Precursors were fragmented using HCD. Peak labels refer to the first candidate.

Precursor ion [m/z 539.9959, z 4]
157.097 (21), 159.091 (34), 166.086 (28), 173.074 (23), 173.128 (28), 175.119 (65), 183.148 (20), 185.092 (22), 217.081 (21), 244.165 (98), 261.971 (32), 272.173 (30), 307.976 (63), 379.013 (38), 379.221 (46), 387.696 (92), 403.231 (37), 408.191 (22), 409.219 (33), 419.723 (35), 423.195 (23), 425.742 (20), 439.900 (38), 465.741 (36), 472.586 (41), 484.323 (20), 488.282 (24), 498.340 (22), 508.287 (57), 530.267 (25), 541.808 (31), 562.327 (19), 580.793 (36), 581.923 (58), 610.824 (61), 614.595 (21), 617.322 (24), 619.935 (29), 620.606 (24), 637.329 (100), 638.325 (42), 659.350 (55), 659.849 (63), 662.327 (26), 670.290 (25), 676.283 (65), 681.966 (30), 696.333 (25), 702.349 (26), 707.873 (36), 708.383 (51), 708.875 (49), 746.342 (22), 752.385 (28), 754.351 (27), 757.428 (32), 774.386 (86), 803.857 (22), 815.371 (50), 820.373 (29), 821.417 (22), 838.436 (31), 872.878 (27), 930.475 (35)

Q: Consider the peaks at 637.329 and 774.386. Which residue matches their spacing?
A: Gap of 137.057 observed, consistent with residue mass 137.059 for histidine (H).

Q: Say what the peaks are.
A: 175.119 (y1), 409.219 (y3), 508.287 (y4), 637.329 (y5), 774.386 (y6), 387.696 (y6++), 930.475 (y8), 465.741 (y8++), 530.267 (y9++), 580.793 (y10++), 746.342 (y13++), 803.857 (y14++), 581.923 (y15+++), 619.935 (y16+++), 681.966 (y17+++), 272.173 (a2), 423.195 (EGVH internal), 159.091 (imm W)

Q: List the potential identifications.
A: IWNHDSEDTEGVHEVFSR
How sure: 99%
Not ruled out: none

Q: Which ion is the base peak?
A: The peak at m/z 637.329 is the ion y5, which here means the last 5 residues (EVFSR), charge 1+.

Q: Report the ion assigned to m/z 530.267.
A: The peak at m/z 530.267 is the ion y9++, which here means the last 9 residues (EGVHEVFSR), charge 2+.

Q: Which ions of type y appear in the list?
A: y1, y3, y4, y5, y6, y8, y9, y10, y13, y14, y15, y16 and y17.

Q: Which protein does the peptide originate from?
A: Heat shock protein 105 kDa (HSPH1, Q92598), residues 405 to 422.